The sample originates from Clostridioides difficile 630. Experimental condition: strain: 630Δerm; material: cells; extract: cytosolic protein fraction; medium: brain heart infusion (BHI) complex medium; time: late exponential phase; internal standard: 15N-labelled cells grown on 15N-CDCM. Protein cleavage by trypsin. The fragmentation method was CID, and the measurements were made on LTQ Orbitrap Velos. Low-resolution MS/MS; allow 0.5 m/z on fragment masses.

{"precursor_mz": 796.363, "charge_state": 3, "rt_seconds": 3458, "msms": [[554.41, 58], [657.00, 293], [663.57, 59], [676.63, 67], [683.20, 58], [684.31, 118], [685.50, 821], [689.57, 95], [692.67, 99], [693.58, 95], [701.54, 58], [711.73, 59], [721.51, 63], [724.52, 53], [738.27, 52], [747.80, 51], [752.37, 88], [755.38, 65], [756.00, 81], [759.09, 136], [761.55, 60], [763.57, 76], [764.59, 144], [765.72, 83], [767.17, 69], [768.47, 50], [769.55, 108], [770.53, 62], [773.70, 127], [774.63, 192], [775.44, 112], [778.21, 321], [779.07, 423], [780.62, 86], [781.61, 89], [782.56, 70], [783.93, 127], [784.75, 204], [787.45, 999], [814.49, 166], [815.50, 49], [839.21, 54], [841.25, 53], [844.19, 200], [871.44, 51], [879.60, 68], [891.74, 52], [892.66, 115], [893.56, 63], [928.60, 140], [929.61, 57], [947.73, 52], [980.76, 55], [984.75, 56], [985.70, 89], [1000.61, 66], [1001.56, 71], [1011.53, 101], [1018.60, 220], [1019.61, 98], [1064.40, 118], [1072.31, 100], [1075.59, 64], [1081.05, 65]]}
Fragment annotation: 657.00 -> y12^2; 684.31 -> b7-NH3; 685.50 -> y13^2; 701.54 -> b7; 759.09 -> y14^2; 787.45 -> y15^2; 814.49 -> b8; 815.50 -> b8 isotope; 844.19 -> y16^2; 871.44 -> b9; 879.60 -> y17^2; 1000.61 -> b10-H2O; 1001.56 -> b10-NH3; 1011.53 -> y9; 1018.60 -> b10; 1019.61 -> b10 isotope; 1075.59 -> b11; 1081.05 -> y21^2
Leading candidate: LLNSSDAIGFGPGM(ox)GDNSQTFDK
Est. probability: 90%
Modifications: oxidation on M14 | Calculated mass: 2386.0747 Da | Explained intensity: 45% | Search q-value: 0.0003 | Species: Clostridioides difficile | Order not fixed by the main ion series: N3-D6, P12-M14, G15-K23